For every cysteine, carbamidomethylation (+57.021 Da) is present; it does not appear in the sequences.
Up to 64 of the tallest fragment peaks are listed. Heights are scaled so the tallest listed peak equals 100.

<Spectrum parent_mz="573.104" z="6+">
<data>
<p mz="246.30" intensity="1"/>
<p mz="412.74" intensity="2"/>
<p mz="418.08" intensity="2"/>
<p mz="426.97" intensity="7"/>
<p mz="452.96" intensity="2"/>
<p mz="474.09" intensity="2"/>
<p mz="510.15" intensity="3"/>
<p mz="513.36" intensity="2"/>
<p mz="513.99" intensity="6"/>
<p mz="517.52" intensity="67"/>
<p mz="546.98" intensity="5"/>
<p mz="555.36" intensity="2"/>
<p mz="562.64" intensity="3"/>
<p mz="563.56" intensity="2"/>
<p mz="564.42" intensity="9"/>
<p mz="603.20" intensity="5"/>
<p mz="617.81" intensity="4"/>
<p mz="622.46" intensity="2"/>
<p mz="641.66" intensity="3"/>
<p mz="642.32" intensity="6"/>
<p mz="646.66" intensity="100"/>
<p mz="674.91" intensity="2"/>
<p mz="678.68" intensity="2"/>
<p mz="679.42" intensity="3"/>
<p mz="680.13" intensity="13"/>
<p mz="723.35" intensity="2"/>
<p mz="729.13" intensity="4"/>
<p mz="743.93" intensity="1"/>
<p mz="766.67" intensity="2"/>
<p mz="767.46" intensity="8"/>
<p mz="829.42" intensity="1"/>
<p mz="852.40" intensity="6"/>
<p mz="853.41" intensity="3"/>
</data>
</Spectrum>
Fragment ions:
ion	m/z
y16+++	603.20
y18+++ +TE	680.13
b7	852.40
b7++	426.97
y15-NH3+++ or y15-H2O+++	564.42
b7 M+1	853.41
Possible peptides: {"LK[Label:2H(4)]SEFNEPGEDFTEVHQNWNAHSSASEHAK[Label:2H(4)]": 0.80}
Precursor neutral mass: 3432.580 Da

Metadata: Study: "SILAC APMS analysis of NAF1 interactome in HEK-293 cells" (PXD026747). Organism: Homo sapiens. Experimental condition: strain: Flp-In T-REx 293; material: cells; time: 3 h induction. Cleaved with trypsin. The instrument used was LTQ Orbitrap Elite. The fragment scans are low resolution (about ±0.5 m/z).